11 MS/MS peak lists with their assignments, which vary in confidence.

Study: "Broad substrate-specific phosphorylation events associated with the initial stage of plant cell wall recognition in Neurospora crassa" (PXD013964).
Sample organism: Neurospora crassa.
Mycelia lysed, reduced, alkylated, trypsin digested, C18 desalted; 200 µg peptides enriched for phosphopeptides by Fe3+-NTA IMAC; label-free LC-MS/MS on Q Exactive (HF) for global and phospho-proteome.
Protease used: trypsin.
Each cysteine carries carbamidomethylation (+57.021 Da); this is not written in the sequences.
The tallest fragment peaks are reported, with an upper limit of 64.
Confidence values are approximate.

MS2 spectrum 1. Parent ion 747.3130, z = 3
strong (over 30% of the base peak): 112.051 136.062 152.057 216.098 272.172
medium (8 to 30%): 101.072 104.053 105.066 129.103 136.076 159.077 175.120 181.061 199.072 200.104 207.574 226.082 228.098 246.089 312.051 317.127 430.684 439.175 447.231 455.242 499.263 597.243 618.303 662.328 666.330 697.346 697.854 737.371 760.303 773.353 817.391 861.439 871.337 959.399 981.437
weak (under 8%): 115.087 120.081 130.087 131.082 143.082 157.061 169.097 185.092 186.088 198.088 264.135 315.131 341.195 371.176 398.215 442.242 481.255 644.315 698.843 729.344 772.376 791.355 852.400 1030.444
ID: SQSSNGMVSASSSAAQYGTS[Phospho]PR [0.90]
Modifications: phosphorylation on S20
Calculated mass: 2238.9213 Da
Bond coverage: 8 of 21
Measured neutral mass: 2238.917 Da
Ions assigned: y2 (272.17) | b2 (216.10) | y5-H3PO4 (499.26) | y1 (175.12) | y6-H3PO4 (662.33) | y5 (597.24) | y6 (760.30) | Y immonium (136.08) | M immonium (104.05) | Q immonium (101.07) | b2-NH3 (199.07) | y7-NH3 (871.34) | y3 (439.18) | y8 (959.40) | y3-H3PO4 (341.20) | b2-H2O (198.09) | y4-H3PO4 (442.24) | y9 (1030.44)

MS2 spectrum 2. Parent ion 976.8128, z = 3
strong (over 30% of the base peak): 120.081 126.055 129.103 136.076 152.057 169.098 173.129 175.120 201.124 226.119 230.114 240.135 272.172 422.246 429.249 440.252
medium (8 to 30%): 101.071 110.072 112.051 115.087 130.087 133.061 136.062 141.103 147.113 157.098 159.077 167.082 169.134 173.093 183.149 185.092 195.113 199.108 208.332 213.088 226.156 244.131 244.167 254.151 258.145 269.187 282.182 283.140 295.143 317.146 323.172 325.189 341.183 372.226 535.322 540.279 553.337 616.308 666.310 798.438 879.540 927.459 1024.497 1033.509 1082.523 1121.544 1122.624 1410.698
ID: SLVGTLPPPPGTS[Phospho]PHPGGGTQDLQQGPQK [0.75]; else SLVGTLPPPPGT[Phospho]SPHPGGGTQDLQQGPQK [0.10]
Localization is not certain.
Measured neutral mass: 2927.417 Da
Ions assigned (best match): y1-H2O (129.10) | b2 (201.12) | b5-H2O (440.25) | a2 (173.13) | y4 (429.25) | Q immonium (101.07) | y1-NH3 (130.09) | y1 (147.11) | y14 (1410.70) | b6-H2O (553.34) | y2-NH3 (258.15) | y9-NH3 (1024.50) | H immonium (110.07) | y7 (798.44) | int(QGP) (283.14) | y5-NH3 (540.28) | b3-H2O (282.18) | y21-H3PO4^2 (1033.51) | y3 (372.23)

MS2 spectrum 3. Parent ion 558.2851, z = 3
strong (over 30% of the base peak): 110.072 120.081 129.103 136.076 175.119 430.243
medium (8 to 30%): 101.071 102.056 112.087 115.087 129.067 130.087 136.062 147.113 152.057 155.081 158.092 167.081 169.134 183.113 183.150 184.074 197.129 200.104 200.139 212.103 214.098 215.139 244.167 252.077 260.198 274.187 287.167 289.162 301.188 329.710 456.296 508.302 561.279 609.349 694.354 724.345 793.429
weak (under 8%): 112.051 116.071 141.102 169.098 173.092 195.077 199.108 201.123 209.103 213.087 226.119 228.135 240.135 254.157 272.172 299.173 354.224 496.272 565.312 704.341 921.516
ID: AKS[Phospho]VGTQKVENYLR [0.60]; else AKSVGT[Phospho]QKVENYLR [0.40]
Localization is not certain.
Measured neutral mass: 1671.833 Da
Ions assigned (best match): y1 (175.12) | Y immonium (136.08) | E immonium (102.06) | y5 (694.35) | Q immonium (101.07) | y1-NH3 (158.09) | b2 (200.14) | y6 (793.43) | b3^2 (184.07) | R-NH3 immonium (112.09) | b2-NH3 (183.11) | y4 (565.31) | y7 (921.52)

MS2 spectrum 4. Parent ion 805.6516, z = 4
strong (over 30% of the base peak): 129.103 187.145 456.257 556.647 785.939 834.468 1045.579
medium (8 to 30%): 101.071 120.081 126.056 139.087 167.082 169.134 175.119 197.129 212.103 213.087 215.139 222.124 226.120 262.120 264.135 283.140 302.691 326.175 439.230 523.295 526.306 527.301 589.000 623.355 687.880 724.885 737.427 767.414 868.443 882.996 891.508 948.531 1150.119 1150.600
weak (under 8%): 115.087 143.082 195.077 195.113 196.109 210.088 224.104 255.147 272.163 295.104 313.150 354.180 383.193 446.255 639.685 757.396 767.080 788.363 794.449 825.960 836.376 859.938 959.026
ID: TLGNGTFNPDLGTS[Phospho]PPPVSNKPGPGPIAPPSR [0.65]; else TLGNGTFNPDLGT[Phospho]SPPPVSNKPGPGPIAPPSR [0.15]; else TLGNGT[Phospho]FNPDLGTSPPPVSNKPGPGPIAPPSR [0.05]
Localization is not certain.
Measured neutral mass: 3218.577 Da
Ions assigned (best match): a2 (187.15) | y11 (1045.58) | y17^2 (834.47) | y16^2 (785.94) | y17^3 (556.65) | y4 (456.26) | y18^2 (883.00) | b2 (215.14) | int(PD) (213.09) | int(NP) (212.10) | F immonium (120.08) | y11^2 (523.30) | y6-NH3 (623.36) | y1 (175.12) | y18^3 (589.00) | y14^2 (687.88) | y5 (527.30) | y7 (737.43) | y9 (891.51) | int(FN) (262.12) | y4-NH3 (439.23) | b2-H2O (197.13) | y10 (948.53) | int(PP) (195.11) | b8-NH3 (788.36) | y9^2 (446.26) | b3 (272.16) | y5-H2O^2 (255.15) | y17-NH3^2 (825.96) | int(PDLG) (383.19) | y8 (794.45)

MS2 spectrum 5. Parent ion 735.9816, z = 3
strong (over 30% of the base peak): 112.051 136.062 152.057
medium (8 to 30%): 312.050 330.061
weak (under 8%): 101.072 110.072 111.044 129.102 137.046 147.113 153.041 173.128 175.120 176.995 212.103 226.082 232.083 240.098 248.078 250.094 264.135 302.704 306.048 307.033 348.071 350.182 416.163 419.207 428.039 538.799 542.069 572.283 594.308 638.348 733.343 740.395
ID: HS[Phospho]ERSAT[Phospho]PGTQGPPPEAQAK [0.25]; else HSERS[Phospho]AT[Phospho]PGTQGPPPEAQAK [0.20]
Localization is not certain.
Measured neutral mass: 2204.923 Da
Ions assigned (best match): y1-H2O (129.10) | H immonium (110.07) | b7-H3PO4^2 (416.16) | y7 (740.40) | y1 (147.11) | Q immonium (101.07)

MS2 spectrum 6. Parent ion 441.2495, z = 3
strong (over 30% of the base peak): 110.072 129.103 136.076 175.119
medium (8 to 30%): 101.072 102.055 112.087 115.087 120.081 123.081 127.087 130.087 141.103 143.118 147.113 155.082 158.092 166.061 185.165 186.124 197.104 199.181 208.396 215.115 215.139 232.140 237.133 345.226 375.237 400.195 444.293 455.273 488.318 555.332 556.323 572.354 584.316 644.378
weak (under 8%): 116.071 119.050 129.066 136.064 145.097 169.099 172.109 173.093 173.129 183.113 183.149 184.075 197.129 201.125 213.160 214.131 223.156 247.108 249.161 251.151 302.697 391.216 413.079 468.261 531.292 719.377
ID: LIEAASEYLGKK [0.60]
Measured neutral mass: 1320.727 Da
Ions assigned: Y immonium (136.08) | y1-H2O (129.10) | a2 (199.18) | y1 (147.11) | E immonium (102.06) | y1-NH3 (130.09) | y4^2 (223.16)

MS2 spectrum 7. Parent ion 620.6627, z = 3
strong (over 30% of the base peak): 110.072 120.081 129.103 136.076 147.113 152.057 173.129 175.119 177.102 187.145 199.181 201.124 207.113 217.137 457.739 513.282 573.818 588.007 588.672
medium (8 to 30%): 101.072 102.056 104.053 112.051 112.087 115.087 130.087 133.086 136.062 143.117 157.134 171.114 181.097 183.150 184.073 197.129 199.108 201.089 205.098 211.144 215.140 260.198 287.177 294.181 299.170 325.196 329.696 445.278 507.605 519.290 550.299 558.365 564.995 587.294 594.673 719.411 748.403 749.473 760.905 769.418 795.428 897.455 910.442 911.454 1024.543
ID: S[Phospho]VRPLTLVPEDELRR [0.90]
Modifications: phosphorylation on S1
Calculated mass: 1858.9666 Da
Bond coverage: 5 of 14
Measured neutral mass: 1858.966 Da
Ions assigned: y1 (175.12) | parent-H3PO4^3 (588.01) | y7^2 (457.74) | b9-H2O^2 (513.28) | E immonium (102.06) | b7-H3PO4 (749.47) | y4^2 (287.18) | y12^2 (719.41) | R-NH3 immonium (112.09) | y7-NH3 (897.46) | y14^3 (565.00) | b3-H3PO4 (325.20)

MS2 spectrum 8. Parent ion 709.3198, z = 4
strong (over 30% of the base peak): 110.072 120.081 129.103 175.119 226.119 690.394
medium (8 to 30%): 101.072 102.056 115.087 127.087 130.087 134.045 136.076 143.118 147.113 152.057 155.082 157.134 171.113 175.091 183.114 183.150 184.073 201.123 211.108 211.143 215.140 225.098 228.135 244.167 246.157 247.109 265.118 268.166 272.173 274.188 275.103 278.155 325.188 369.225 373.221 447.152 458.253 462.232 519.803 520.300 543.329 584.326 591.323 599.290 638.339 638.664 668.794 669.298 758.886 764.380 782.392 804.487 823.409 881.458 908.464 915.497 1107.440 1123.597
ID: LNS[Phospho]PGLHSPSSLDITKDDYDHSEAR [0.40]; else LNSPGLHS[Phospho]PSSLDITKDDYDHSEAR [0.35]; else LNSPGLHSPSS[Phospho]LDITKDDYDHSEAR [0.05]; else LNSPGLHSPS[Phospho]SLDITKDDYDHSEAR [0.05]
Localization is not certain.
Measured neutral mass: 2833.250 Da
Ions assigned (best match): H immonium (110.07) | y1 (175.12) | y5 (599.29) | y2 (246.16) | Y immonium (136.08) | E immonium (102.06) | y11^2 isotope (669.30) | b2 (228.14) | y11^2 (668.79) | y4 (462.23) | y9 (1107.44) | b2-NH3 (211.11)

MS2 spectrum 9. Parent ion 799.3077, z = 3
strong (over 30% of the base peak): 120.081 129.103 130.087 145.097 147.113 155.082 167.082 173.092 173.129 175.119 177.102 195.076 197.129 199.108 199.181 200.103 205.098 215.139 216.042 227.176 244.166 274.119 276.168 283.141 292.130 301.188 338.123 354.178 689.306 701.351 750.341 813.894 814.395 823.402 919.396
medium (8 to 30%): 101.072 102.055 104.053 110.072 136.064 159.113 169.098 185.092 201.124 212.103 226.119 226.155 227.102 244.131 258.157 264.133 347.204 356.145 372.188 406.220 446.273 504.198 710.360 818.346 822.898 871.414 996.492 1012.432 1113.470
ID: GFSVDPEENAGY[Phospho]MTEY[Phospho]VATR [0.80]; else GFS[Phospho]VDPEENAGYMTEY[Phospho]VATR [0.05]
Localization is not certain.
Measured neutral mass: 2394.901 Da
Ions assigned (best match): F immonium (120.08) | y1 (175.12) | Y(ph) immonium (216.04) | a2 (177.10) | y5 (689.31) | y7 (919.40) | b3-H2O (274.12) | b2 (205.10) | b3 (292.13) | y2 (276.17) | E immonium (102.06) | y3 (347.20) | y6 (818.35) | y4 (446.27) | int(PEE) (356.15) | M immonium (104.05) | y2-H2O (258.16) | a3 (264.13)

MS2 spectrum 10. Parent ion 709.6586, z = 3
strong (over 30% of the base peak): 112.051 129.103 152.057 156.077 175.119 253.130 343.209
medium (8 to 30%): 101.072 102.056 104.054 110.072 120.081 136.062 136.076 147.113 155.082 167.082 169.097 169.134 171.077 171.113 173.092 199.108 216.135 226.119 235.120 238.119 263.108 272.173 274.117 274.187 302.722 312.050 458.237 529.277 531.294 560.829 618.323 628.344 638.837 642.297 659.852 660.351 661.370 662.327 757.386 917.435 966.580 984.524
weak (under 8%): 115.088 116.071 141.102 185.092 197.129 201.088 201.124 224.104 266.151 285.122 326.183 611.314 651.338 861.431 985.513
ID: STSTS[Phospho]PSVSSAAGGLEVADPAR [0.35]; else S[Phospho]TSTSPSVSSAAGGLEVADPAR [0.20]; else ST[Phospho]STSPSVSSAAGGLEVADPAR [0.10]; else STSTSPSVSS[Phospho]AAGGLEVADPAR [0.05]
Localization is not certain.
Measured neutral mass: 2125.954 Da
Ions assigned (best match): y3 (343.21) | y1 (175.12) | y6 (628.34) | y7 (757.39) | y5 (529.28) | y10 (984.52) | E immonium (102.06) | y4 (458.24) | b2-H2O (171.08) | y19-H2O^2 (917.44) | y3-NH3 (326.18) | y6-NH3 (611.31)

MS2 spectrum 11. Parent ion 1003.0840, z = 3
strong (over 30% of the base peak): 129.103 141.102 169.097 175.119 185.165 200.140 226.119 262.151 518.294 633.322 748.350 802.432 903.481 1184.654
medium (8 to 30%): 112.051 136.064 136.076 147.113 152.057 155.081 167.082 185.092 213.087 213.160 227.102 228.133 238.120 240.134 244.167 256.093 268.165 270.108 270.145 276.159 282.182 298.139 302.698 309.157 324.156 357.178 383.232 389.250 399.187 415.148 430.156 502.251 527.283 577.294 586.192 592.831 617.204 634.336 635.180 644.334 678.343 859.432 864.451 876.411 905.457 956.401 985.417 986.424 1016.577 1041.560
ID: SGSES[Phospho]PPEPTGSADYNGNSTQSVTSLDSR [0.20]; else S[Phospho]GSESPPEPTGSADYNGNSTQSVTSLDSR [0.10]; else SGSESPPEPTGSADYNGNS[Phospho]TQSVTSLDSR [0.05]; else SGSESPPEPTGSADYNGNST[Phospho]QSVTSLDSR [0.05]
Localization is not certain.
Measured neutral mass: 3006.230 Da
Ions assigned (best match): y1 (175.12) | y2 (262.15) | y6 (678.34) | b5-H3PO4 (430.16) | Y immonium (136.08) | y5 (577.29)